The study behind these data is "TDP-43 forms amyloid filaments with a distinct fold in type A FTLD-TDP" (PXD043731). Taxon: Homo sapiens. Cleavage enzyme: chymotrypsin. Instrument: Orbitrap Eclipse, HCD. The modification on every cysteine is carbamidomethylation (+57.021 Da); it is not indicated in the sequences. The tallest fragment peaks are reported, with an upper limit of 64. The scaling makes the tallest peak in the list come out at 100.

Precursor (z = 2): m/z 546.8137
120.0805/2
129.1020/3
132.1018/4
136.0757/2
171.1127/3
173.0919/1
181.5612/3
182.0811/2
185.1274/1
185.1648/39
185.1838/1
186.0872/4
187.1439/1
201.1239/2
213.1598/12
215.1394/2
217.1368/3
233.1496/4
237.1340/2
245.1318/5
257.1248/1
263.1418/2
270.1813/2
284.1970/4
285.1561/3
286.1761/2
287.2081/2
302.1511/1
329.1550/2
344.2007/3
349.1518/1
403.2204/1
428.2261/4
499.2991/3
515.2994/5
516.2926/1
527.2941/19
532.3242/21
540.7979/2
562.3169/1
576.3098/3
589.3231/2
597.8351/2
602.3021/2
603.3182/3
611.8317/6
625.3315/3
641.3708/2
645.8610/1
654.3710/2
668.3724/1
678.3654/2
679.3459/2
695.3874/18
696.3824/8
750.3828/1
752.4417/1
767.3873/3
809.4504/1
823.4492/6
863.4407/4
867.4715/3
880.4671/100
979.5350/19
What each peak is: 120.0805 immonium F, 132.1018 y_1, 136.0757 immonium Y, 185.1648 a_2, 186.0872 int(GQ), 213.1598 b_2, 270.1813 b_3, 285.1561 int(VGQ), 349.1518 int(GQY), 515.2994 y_4-NH3, 532.3242 y_4, 678.3654 y_5-NH3, 695.3874 y_5, 823.4492 y_6, 863.4407 y_7-NH3, 880.4671 y_7, 979.5350 y_8
Likeliest peptide: IVGQYPRFL, probability 99%
Mods: none
Elemental formula: C53H81N13O12
Theoretical neutral mass: 1091.6128 Da
Share of listed intensity explained: 66%
Bond coverage: 6 of 8
Protein match: Exportin-1 (XPO1, O14980)